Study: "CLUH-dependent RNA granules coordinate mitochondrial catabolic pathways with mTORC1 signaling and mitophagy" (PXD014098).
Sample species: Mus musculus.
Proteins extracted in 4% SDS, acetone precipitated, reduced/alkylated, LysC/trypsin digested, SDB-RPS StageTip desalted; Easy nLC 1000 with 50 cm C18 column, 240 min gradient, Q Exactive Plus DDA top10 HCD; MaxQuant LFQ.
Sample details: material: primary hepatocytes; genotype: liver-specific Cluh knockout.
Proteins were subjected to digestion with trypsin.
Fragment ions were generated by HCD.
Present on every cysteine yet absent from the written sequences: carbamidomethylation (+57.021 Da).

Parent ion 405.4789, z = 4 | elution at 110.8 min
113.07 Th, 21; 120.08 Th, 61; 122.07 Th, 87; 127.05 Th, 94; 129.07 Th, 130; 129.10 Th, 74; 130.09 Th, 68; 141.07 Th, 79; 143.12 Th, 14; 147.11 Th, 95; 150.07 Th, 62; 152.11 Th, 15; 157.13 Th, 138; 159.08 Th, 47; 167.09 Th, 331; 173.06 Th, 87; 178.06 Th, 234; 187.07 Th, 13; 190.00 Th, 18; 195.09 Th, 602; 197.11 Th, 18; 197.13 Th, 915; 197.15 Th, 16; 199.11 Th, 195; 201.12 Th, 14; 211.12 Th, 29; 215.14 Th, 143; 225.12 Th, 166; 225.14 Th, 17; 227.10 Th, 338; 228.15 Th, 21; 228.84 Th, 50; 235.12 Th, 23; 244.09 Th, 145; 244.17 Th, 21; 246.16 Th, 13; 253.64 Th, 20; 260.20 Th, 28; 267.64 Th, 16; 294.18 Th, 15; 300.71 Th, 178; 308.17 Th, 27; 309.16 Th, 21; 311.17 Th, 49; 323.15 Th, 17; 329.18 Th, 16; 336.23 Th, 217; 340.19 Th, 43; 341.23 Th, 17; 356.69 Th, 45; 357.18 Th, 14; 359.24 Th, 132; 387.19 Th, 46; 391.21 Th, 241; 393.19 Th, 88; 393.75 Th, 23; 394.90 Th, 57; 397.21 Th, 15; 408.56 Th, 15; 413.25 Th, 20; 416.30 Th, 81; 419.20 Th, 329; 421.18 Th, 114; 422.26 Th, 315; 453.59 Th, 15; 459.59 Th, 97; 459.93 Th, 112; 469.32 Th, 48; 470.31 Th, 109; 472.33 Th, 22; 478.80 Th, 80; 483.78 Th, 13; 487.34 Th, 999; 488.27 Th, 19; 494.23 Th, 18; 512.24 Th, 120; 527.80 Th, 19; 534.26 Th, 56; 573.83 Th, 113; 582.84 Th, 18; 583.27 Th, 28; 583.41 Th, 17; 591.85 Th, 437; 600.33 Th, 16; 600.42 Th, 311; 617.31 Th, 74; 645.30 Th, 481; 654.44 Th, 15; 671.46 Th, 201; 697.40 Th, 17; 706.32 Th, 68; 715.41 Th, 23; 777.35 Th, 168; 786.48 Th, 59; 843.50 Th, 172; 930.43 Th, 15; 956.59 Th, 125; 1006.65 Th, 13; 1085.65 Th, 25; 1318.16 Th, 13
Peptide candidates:
1. ELGHPEIGDAIARLK (near certain, 99%)
PTMs: none; Bonds covered: 12 of 14; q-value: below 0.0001; From protein: Farnesyl pyrophosphate synthase (Fdps, Q920E5); Position in protein: 32-46; Organism: Mus musculus; Order taken from the database: E1-L2, G3-H4
Fragment assignments:
m/z 487.34: y4
m/z 195.09: internal GH
m/z 645.30: b6-H2O
m/z 591.85: y11 2+
m/z 227.10: internal PE
m/z 167.09: internal GH-CO
m/z 419.20: b4-H2O
m/z 422.26: y8 2+
m/z 600.42: y5
m/z 336.23: y6 2+
m/z 671.46: y6
m/z 199.11: internal PE-CO
m/z 300.71: y5 2+
m/z 843.50: y8
m/z 225.12: b2-H2O
m/z 244.09: internal GDA
m/z 215.14: a2
m/z 956.59: y9
m/z 512.24: internal PEIGD
m/z 421.18: internal GHPE
m/z 459.93: y13 3+ M+1
m/z 470.31: y4-NH3
m/z 459.59: y13 3+
m/z 147.11: y1
m/z 173.06: internal GD
m/z 416.30: y3
m/z 478.80: y9 2+
m/z 129.10: y1-H2O
m/z 130.09: y1-NH3
m/z 786.48: y7
m/z 394.90: y11 3+
m/z 534.26: b5
m/z 469.32: y4-H2O
m/z 159.08: internal DA-CO
m/z 340.19: internal PEI
m/z 260.20: y2
m/z 308.17: internal LGH
m/z 393.75: y7 2+
m/z 235.12: internal HP
m/z 244.17: y4 2+
m/z 228.15: internal AR
m/z 413.25: y8-H2O 2+
m/z 582.84: y11-H2O 2+
m/z 323.15: b6-H2O 2+
m/z 341.23: internal IAR
m/z 267.64: b5 2+
m/z 930.43: b9-H2O
m/z 397.21: internal PEIG
m/z 357.18: internal IGDA
m/z 187.07: internal DA